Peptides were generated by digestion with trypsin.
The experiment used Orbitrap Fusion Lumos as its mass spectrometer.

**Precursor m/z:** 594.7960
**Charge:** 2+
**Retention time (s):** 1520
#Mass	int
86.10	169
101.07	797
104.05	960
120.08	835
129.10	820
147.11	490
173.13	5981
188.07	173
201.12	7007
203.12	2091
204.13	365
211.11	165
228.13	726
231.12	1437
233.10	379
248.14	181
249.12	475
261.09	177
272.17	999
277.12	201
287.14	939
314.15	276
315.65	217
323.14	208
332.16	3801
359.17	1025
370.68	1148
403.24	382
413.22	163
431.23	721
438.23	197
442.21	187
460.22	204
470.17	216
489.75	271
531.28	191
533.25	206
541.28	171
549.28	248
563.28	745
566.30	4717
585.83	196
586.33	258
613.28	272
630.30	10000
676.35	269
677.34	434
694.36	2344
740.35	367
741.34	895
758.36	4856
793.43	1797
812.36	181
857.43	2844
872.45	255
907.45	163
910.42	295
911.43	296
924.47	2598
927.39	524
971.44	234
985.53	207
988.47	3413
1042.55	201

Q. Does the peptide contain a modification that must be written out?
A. Yes, as follows: oxidation on M8.

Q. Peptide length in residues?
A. Its length is 10 residues.

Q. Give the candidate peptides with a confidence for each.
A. {"TVMVQPNM[Oxidation]PR": "99%"}

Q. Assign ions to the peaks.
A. 101.07: imm. Q, 104.05: imm. M, 173.13: a(2), 201.12: b(2), 203.12: internal-VM-CO, 228.13: internal-VQ, 231.12: internal-VM, 272.17: y(2), 314.15: b(3)-H2O, 315.65: y(5)(2+), 332.16: b(3), 359.17: internal-MVQ, 403.24: a(4), 413.22: b(4)-H2O, 431.23: b(4), 533.25: y(4), 541.28: b(5)-H2O, 566.30: y(5)-CH4SO, 613.28: y(5)-NH3, 630.30: y(5), 694.36: y(6)-CH4SO, 741.34: y(6)-NH3, 758.36: y(6), 793.43: y(7)-CH4SO, 857.43: y(7), 924.47: y(8)-CH4SO, 971.44: y(8)-NH3, 988.47: y(8)

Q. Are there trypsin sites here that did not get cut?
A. Zero.

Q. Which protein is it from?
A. Alpha-2-macroglobulin (CLI71_08720, A0A2A6EEH8), residues 1165 to 1174 (shared; other genes: 13).

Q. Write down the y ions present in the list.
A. y2, y4, y5, y6, y7 and y8.